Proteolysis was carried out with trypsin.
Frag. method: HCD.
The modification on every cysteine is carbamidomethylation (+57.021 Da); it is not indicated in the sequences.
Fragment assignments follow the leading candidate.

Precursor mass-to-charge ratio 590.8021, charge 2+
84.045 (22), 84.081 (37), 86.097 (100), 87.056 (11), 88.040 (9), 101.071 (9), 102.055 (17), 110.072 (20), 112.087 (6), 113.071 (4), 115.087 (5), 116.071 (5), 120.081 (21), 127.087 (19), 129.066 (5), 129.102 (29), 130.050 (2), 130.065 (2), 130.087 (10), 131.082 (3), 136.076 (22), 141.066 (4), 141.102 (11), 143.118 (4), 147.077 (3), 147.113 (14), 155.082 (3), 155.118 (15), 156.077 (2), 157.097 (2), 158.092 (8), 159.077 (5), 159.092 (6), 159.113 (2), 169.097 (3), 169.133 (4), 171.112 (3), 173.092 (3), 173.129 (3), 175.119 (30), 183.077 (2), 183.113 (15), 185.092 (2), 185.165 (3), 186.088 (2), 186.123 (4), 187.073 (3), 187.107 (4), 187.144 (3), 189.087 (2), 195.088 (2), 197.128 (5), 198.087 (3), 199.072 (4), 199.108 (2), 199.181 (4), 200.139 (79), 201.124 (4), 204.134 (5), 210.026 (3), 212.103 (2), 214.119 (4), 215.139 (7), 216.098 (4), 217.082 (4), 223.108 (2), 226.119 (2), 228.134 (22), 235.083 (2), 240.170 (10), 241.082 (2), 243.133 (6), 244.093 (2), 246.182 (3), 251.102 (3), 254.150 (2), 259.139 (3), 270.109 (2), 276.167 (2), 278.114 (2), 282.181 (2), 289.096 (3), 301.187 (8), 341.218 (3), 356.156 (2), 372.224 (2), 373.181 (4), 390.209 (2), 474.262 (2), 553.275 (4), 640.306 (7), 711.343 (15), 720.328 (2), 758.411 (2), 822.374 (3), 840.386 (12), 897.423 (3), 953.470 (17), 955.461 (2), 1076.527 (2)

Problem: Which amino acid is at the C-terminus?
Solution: Arginine, R.

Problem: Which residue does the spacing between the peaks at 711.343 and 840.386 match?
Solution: The gap is 129.043, which matches glutamate (E), residue mass 129.043.

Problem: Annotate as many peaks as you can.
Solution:
- 175.119: y1
- 276.167: y2
- 390.209: y3
- 553.275: y4
- 640.306: y5
- 711.343: y6
- 840.386: y7
- 953.470: y8
- 228.134: b2
- 341.218: b3
- 158.092: y1-NH3
- 259.139: y2-NH3
- 373.181: y3-NH3
- 822.374: y7-H2O
- 87.056: a1
- 200.139: a2
- 131.082: internal AS-CO
- 141.066: internal AS-H2O
- 159.077: internal AS
- 198.087: internal NT-H2O
- 215.139: internal LE-CO
- 216.098: internal NT
- 223.108: internal SY-CO
- 243.133: internal LE
- 251.102: internal SY
- 278.114: internal YN
- 84.045: imm E-H2O
- 86.097: imm L/I
- 102.055: imm E
- 112.087: imm R-NH3
- 136.076: imm Y

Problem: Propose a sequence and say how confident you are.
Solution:
- NILEASYNTR, near certain

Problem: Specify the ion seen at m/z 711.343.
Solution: The ion y6 accounts for m/z 711.343: the last 6 residues (ASYNTR), charge 1+.

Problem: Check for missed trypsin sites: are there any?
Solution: Missed sites: 0.